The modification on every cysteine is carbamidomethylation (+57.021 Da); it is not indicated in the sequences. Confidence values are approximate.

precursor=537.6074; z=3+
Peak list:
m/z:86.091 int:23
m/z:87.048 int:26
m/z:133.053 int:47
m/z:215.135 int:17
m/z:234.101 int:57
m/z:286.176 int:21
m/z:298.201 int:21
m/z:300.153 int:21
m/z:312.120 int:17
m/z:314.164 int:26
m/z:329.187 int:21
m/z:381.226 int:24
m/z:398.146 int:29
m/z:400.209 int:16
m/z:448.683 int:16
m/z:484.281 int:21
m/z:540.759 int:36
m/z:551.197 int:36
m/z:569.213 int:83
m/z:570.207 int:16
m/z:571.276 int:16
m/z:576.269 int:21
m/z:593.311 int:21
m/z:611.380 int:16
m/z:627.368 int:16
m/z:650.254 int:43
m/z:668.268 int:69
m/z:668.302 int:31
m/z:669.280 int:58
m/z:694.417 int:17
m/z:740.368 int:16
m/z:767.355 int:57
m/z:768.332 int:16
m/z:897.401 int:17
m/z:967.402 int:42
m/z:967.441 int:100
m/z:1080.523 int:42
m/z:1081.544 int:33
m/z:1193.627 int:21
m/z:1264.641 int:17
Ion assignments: {"b3 +EHM": 398.146, "b5 +GN": 569.213, "b7 +VV": 767.355, "b9 +EA": 967.441, "b10 +L": 1080.523, "b10(2+)": 540.759, "b12 +IA": 1264.641, "y3-18": 329.187, "y6-17": 627.368, "b5-18": 551.197, "int. ALT": 286.176}
Putative peptide: EHMGNVVEALIALTN (90%)
Formula: C69H115N19O23S | Intensity explained: 37% | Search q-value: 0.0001 | Taxon: Homo sapiens | Precursor neutral mass: 1609.800 Da

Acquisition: Organism(s): Homo sapiens. Conditions of this sample: strain: induced pluripotent stem cell line 606A1, passage 46; material: cell lysate. Protease used: trypsin. Mass spectrometer used: TripleTOF 5600.